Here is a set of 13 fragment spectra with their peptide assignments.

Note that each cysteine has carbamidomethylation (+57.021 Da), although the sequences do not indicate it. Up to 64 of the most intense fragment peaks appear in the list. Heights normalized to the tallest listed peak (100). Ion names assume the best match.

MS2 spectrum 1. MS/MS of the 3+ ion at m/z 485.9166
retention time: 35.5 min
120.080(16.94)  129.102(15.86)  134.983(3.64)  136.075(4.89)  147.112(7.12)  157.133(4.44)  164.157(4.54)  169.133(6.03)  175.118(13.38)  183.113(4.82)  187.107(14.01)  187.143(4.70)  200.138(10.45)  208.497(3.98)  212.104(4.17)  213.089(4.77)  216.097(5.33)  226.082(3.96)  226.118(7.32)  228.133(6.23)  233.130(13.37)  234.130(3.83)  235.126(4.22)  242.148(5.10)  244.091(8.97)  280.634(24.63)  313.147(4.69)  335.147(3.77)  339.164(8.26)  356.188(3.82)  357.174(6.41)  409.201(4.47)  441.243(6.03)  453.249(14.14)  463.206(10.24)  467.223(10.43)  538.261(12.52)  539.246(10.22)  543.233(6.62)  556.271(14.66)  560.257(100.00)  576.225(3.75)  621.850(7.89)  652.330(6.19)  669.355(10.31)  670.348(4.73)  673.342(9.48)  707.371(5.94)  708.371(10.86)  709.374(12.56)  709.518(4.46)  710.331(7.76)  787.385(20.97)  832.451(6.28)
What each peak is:
175.12,y1 +R
335.15,y2 +C
463.21,y3 +Q
560.26,y4 +P
280.63,y4++
673.34,y5 +L
787.39,y6 +N
244.09,b2 +EN
357.17,b3 +L
556.27,b5 +QA
669.36,b6 +I
543.23,y4-NH3
226.08,b2-H2O
339.16,b3-H2O
467.22,b4-H2O
538.26,b5-H2O
539.25,b5-NH3
652.33,b6-NH3
216.10,a2
200.14,NL-CO internal
226.12,PQ internal
228.13,NL internal
242.15,LQ internal
Potential peptides:
1. ENLQAINLPQCR, probability 0.99

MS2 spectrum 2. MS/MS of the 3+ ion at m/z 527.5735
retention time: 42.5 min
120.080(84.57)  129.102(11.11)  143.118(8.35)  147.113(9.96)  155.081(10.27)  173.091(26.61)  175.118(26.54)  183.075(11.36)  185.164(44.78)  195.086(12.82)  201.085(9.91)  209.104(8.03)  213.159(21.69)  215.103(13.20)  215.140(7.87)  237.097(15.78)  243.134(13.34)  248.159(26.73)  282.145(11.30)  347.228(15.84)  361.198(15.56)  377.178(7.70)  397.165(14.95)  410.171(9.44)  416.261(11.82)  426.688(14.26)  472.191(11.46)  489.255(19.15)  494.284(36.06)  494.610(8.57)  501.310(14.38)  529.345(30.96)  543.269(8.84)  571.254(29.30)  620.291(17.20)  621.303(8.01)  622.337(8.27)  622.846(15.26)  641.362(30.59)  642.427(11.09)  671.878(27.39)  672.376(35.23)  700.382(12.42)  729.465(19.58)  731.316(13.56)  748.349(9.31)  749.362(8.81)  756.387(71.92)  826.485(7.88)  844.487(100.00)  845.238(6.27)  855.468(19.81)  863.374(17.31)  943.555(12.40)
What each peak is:
175.12,y1 +R
361.20,y2 +W
489.26,y3 +Q
620.29,y4 +M
748.35,y5 +Q
863.37,y6 +D
195.09,b2 +GH
472.19,b4 +YN
571.25,b5 +V
731.32,y5-NH3
377.18,YNV internal
120.08,immonium F
Potential peptides:
1. GHYNVFDQMQWR, probability 0.99

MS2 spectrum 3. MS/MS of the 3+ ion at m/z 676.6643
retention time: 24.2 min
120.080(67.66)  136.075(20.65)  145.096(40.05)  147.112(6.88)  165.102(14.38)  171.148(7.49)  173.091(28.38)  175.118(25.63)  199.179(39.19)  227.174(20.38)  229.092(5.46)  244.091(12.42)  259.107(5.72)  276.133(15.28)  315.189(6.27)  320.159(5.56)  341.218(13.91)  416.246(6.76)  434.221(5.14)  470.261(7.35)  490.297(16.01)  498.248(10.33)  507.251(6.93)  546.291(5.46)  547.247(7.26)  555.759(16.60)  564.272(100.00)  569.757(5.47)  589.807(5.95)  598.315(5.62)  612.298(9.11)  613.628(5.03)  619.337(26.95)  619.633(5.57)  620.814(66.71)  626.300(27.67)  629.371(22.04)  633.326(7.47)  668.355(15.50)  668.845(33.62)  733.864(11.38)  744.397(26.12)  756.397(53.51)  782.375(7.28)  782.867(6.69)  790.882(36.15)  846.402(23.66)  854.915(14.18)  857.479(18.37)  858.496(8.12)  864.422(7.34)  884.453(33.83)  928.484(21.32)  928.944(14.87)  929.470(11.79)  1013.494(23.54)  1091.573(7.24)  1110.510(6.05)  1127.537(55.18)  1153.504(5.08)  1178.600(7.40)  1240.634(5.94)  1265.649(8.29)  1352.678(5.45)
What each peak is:
147.11,y1 +K
416.25,y4 +PAT
629.37,y6 +GR
315.19,y6++
744.40,y7 +D
857.48,y8 +I
1091.57,y10 +YA
546.29,y10++
1178.60,y11 +S
589.81,y11++
1265.65,y12 +S
633.33,y12++
1352.68,y13 +S
733.86,y14++ +N
790.88,y15++ +N
854.92,y16++ +Q
173.09,b2 +TA
320.16,b3 +F
782.38,y15-NH3++
1153.50,b11-H2O
846.40,b16-H2O++
145.10,a2
120.08,immonium F
136.08,immonium Y
Potential peptides:
1. TAFQNNSSSYAIDGRPATK, probability 0.99

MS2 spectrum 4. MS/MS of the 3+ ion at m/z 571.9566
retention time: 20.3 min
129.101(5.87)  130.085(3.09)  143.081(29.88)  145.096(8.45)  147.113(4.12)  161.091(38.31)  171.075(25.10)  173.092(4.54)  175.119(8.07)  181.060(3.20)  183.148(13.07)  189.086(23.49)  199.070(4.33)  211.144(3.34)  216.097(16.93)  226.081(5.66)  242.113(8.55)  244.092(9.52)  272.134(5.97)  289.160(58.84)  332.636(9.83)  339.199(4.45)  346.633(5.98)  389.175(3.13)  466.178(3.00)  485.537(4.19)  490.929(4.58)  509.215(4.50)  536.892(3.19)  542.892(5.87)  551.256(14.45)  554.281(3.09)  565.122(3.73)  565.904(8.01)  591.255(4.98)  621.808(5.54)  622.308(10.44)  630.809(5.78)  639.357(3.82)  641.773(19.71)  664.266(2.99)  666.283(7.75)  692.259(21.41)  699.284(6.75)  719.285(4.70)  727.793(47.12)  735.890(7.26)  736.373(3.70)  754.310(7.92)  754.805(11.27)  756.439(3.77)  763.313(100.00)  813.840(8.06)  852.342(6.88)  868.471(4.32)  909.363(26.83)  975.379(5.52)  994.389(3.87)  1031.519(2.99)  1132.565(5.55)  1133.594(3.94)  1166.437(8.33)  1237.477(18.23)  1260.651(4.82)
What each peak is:
147.11,y1 +K
639.36,y6
868.47,y8 +TQ
1031.52,y9 +Y
1132.57,y10 +T
1260.65,y11 +Q
630.81,y11++
735.89,y13++ +PI
490.93,y13+++
244.09,b2 +NE
129.10,y1-H2O
130.09,y1-NH3
621.81,y11-H2O++
622.31,y11-NH3++
226.08,b2-H2O
216.10,a2
Potential peptides:
1. NEPIQTYTQHNAAVK, probability 0.90

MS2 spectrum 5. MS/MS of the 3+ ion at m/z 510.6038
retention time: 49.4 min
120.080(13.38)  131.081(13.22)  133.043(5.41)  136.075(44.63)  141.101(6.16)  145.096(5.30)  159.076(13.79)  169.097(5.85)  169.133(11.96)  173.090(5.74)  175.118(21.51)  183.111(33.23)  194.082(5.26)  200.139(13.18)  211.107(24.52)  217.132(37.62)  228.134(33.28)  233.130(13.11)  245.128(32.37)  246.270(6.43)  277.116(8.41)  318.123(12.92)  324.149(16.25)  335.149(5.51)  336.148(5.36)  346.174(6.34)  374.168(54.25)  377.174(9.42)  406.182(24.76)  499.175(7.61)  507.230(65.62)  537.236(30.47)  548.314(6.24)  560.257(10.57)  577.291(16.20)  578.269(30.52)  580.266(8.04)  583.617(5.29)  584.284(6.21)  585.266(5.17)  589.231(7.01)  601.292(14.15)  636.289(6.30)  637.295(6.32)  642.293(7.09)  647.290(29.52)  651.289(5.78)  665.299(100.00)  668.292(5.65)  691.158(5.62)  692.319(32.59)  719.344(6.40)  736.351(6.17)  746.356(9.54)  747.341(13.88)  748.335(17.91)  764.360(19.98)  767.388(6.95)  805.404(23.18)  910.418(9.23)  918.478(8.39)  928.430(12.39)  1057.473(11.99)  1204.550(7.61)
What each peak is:
175.12,y1 +R
377.17,y3 +SD
577.29,y5 +SL
692.32,y6 +D
805.40,y7 +I
918.48,y8 +L
560.26,y5-NH3
548.31,b5-CH4SO
233.13,a2
Potential peptides:
1. M[+15.9949]LITHLIDSLSDR, probability 0.90

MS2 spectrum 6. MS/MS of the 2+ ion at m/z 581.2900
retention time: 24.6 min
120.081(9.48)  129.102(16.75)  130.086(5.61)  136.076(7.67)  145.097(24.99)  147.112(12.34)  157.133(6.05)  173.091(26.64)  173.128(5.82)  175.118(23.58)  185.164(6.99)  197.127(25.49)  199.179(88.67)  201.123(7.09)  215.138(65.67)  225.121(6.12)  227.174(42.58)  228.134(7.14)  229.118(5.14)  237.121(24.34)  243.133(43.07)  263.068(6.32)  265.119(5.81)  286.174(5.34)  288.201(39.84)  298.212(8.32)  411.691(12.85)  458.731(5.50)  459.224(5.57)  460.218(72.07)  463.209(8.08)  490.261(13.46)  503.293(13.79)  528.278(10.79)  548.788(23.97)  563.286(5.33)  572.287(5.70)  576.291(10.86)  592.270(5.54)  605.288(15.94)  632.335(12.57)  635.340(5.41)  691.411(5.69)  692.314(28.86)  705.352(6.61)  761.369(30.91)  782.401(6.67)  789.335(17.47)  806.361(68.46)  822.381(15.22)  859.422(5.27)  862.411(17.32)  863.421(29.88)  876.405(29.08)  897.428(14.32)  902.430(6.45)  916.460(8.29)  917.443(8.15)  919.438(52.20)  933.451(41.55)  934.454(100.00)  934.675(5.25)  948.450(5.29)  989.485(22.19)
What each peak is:
175.12,y1 +R
288.20,y2 +I
490.26,y4 +SD
605.29,y5 +D
692.31,y6 +S
806.36,y7 +N
919.44,y8 +I
243.13,b2 +EL
789.34,y7-NH3
225.12,b2-H2O
215.14,a2
572.29,precursor-H2O++
Potential peptides:
1. ELINSDSDIR, probability 0.99

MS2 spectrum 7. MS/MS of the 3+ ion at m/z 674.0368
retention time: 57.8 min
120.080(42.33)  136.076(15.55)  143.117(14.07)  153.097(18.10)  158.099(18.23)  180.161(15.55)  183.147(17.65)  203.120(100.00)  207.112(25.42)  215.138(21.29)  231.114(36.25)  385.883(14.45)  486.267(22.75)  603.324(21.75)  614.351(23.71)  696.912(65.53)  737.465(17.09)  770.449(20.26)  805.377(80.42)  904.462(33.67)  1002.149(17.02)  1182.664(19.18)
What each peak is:
486.27,y4
614.35,y5 +K
1182.66,y10
696.91,y12++ +PI
770.45,y13++ +F
231.11,b2 +MV
203.12,a2
120.08,immonium F
136.08,immonium Y
Potential peptides:
1. MVYSFPIENLLVKPNQK, probability 0.90

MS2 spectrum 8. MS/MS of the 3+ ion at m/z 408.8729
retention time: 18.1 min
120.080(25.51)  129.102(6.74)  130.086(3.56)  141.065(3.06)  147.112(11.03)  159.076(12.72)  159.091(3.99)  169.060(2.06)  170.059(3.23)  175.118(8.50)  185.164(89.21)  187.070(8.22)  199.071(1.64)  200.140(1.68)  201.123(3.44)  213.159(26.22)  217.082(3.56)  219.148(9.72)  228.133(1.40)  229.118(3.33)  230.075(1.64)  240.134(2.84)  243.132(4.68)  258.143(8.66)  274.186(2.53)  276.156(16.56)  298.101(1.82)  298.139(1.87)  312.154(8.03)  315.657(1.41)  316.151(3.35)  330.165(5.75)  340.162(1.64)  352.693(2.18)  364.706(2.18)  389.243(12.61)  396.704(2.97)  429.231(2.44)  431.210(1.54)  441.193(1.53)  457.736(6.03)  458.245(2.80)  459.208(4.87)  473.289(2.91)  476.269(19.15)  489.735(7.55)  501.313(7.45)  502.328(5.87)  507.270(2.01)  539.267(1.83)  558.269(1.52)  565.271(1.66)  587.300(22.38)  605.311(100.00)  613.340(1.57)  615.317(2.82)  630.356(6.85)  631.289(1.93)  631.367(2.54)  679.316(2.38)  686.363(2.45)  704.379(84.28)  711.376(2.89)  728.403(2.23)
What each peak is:
175.12,y1 +R
565.27,y4 +DKM[+15.9949]
679.32,y5 +N
340.16,y5++
396.70,y6++ +L
489.74,y8++ +GE
539.27,y9++ +V
615.32,y5-CH4SO
728.40,y6-CH4SO
364.71,y6-CH4SO++
457.74,y8-CH4SO++
507.27,y9-CH4SO++
219.15,a2
120.08,immonium F
Potential peptides:
1. FVGELNDKM[+15.9949]R, probability 0.90

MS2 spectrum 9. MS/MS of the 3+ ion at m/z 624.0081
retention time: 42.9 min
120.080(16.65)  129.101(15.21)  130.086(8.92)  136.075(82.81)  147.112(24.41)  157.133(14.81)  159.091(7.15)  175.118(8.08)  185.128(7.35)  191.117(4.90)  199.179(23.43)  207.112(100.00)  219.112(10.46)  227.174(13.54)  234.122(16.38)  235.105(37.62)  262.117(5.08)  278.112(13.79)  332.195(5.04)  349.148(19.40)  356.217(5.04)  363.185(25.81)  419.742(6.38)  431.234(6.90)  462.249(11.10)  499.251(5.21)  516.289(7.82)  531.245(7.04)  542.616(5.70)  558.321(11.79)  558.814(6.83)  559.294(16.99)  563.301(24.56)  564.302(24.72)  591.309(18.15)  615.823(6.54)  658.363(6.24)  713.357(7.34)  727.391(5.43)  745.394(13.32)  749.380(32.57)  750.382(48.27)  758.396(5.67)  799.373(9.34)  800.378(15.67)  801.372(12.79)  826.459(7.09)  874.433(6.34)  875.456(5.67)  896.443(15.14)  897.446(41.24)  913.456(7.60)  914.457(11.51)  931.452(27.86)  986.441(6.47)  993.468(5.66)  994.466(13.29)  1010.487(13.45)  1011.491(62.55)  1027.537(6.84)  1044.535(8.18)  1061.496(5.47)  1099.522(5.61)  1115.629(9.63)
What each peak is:
175.12,y1 +R
431.23,y3 +QQ
559.29,y4 +Q
658.36,y5 +V
745.39,y6 +S
874.43,y7 +E
931.45,y8 +G
1044.54,y9 +I
227.17,b2 +IL
356.22,b3 +E
727.39,b8
826.46,b9 +V
913.46,y8-H2O
563.30,y10-H2O++
749.38,y15-NH3++
199.18,a2
Potential peptides:
1. ILEIGSGGVIGESVQQQR, probability 0.99

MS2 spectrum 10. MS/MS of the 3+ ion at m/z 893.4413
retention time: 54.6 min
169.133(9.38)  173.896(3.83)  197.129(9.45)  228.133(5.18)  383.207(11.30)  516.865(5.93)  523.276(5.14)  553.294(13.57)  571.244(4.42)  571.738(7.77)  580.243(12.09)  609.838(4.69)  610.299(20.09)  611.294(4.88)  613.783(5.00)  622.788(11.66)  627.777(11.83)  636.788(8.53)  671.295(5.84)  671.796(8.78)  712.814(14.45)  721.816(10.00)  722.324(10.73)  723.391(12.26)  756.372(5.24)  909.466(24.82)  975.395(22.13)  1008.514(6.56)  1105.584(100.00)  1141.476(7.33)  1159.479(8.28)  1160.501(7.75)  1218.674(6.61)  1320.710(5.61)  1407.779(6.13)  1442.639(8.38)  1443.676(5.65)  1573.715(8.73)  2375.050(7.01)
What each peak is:
523.28,y5
610.30,y6 +S
723.39,y7 +I
909.47,y8 +W
1105.58,y10 +PV
553.29,y10++
1218.67,y11 +L
609.84,y11++
228.13,b2 +LN
975.40,b8
1159.48,b10 +PS
580.24,b10++
636.79,b11++ +I
1573.72,b14 +STL
1141.48,b10-H2O
571.24,b10-H2O++
571.74,b10-NH3++
627.78,b11-H2O++
671.30,b12-H2O++
671.80,b12-NH3++
1442.64,b13-H2O
721.82,b13-H2O++
722.32,b13-NH3++
169.13,PV-CO internal
197.13,PV internal
383.21,PVW internal
Potential peptides:
1. LNCSEHFSPSISTLPVWISTTSSK, probability 0.90

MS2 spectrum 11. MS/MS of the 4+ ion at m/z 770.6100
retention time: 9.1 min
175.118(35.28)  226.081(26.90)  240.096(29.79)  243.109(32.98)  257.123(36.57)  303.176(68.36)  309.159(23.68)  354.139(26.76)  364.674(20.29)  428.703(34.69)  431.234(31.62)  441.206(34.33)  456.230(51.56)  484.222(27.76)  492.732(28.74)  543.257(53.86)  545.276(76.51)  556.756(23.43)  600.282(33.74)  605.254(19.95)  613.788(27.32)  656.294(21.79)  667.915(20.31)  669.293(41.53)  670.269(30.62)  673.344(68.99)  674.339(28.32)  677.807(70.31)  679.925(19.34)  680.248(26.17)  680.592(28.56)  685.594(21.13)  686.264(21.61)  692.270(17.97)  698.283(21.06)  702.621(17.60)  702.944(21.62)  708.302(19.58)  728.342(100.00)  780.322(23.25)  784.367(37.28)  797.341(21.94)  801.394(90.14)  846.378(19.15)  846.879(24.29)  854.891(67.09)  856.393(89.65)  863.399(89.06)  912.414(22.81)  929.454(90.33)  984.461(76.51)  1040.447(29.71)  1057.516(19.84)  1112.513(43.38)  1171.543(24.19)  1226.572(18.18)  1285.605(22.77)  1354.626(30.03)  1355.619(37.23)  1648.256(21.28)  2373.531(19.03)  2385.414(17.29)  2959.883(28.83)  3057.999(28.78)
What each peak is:
175.12,y1 +R
303.18,y3 +GA
431.23,y4 +Q
545.28,y5 +N
673.34,y6 +Q
801.39,y7 +Q
929.45,y8 +Q
1057.52,y9 +Q
1171.54,y10 +N
1285.61,y11 +N
863.40,y15++
456.23,b4
543.26,b5 +S
600.28,b6 +G
728.34,b7 +Q
364.67,b7++
856.39,b8 +Q
428.70,b8++
984.46,b9 +Q
492.73,b9++
1112.51,b10 +Q
556.76,b10++
1226.57,b11 +N
613.79,b11++
1354.63,b12 +Q
677.81,b12++
784.37,y7-NH3
912.41,y8-NH3
854.89,y15-NH3++
484.22,b9-NH3++
669.29,b12-NH3++
243.11,NQ internal
257.12,QQ internal
441.21,QPSQ internal
1355.62,b12 13C
Potential peptides:
1. RGNQSGQQQQNQPSQQNNQQQQNQGAR, probability 0.99

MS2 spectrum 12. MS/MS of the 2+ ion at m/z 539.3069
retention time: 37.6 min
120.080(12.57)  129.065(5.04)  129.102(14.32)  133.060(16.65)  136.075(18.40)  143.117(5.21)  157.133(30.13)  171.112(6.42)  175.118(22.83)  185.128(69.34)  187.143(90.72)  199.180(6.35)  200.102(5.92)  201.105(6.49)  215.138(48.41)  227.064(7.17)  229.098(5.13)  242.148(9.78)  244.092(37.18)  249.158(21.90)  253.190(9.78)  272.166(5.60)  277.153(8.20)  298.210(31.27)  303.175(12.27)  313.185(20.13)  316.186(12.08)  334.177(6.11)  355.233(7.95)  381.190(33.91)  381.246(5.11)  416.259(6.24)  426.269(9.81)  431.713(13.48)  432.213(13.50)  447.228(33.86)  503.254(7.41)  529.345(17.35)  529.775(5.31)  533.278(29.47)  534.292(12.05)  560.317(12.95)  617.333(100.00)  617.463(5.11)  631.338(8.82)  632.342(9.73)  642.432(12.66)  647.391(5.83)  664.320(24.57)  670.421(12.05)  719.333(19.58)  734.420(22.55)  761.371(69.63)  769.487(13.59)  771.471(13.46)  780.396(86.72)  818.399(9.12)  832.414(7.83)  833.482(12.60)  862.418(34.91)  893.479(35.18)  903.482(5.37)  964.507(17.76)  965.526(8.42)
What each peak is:
175.12,y1 +R
303.18,y2 +Q
447.23,y4 +GS
560.32,y5 +I
617.33,y6 +G
780.40,y7 +Y
893.48,y8 +L
964.51,y9 +A
185.13,b2 +LA
298.21,b3 +L
903.48,b9
157.13,a2
334.18,LYG internal
136.08,immonium Y
Potential peptides:
1. LALYGIGSQR, probability 0.99

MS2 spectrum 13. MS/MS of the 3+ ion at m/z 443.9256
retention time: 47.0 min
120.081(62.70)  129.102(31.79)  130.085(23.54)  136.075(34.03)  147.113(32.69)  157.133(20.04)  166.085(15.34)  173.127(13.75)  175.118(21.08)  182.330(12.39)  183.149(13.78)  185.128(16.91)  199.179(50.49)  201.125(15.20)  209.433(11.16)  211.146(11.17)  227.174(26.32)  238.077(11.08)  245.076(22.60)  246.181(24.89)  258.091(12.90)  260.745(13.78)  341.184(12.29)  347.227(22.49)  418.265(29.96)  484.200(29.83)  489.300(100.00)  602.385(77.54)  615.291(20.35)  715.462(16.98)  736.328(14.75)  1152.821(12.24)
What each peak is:
147.11,y1 +K
246.18,y2 +V
347.23,y3 +T
418.27,y4 +A
489.30,y5 +A
602.39,y6 +L
715.46,y7 +L
227.17,b2 +IL
615.29,b6
129.10,y1-H2O
130.09,y1-NH3
201.13,y4-NH3++
199.18,a2
157.13,LA-CO internal
185.13,LA internal
245.08,DE internal
Potential peptides:
1. ILDEGSLLAATVK, probability 0.99

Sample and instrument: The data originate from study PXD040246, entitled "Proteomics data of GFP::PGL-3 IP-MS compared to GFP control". The biological material was derived from Caenorhabditis elegans. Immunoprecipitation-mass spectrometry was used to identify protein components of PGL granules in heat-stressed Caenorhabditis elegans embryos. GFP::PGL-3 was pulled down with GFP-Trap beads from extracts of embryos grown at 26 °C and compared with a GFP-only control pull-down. Conditions of this sample: material: embryos; treatment: heat stress (26 °C); extract: GFP-Trap immunoprecipitation. Proteins were proteolysed with trypsin. Spectra from Orbitrap Exploris 480, fragmentation method HCD.